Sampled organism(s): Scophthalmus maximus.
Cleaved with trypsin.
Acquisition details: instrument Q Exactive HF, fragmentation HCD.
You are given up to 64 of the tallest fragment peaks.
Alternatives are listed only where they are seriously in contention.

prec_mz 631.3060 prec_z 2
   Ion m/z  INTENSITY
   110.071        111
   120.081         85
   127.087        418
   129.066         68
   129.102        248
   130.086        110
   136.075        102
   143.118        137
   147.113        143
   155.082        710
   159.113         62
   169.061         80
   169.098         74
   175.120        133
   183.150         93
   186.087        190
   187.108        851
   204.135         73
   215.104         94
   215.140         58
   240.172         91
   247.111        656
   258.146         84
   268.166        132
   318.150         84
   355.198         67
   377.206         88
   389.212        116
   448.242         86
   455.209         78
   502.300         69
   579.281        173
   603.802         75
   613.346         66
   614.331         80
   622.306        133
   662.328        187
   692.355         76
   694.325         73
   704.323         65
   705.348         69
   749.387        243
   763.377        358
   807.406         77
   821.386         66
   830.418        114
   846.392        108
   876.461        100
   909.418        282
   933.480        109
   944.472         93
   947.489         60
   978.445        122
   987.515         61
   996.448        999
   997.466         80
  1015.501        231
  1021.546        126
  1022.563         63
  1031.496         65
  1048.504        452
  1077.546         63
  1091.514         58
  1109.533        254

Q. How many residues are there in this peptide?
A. 11 residues.

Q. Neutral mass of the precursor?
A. 1260.597 Da, found by subtracting 1.00728 from the m/z and multiplying the difference by 2.

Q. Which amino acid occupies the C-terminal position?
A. Methionine (M).

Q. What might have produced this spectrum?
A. GQEEIHIHAPM
Posterior probability: 0.99
Alternative assignments: none in contention

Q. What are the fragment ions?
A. imm(H) at 110.071; b2-NH3 at 169.061; b2 at 186.087; y2 at 247.111; y3 at 318.150; y4 at 455.209; precursor-H2O²⁺ at 622.306; b6 at 694.325; y6 at 705.348; b7 at 807.406; b8 at 944.472; y8 at 947.489; b9-H2O at 997.466; b9 at 1015.501

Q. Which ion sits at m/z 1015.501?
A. You are looking at b9 at m/z 1015.501, which corresponds to the first 9 residues (GQEEIHIHA), charge 1+.

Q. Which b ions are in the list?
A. b2, b6, b7, b8 and b9.

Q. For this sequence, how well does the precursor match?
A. The theoretical m/z is 631.3033, which gives an error of +4.2 ppm.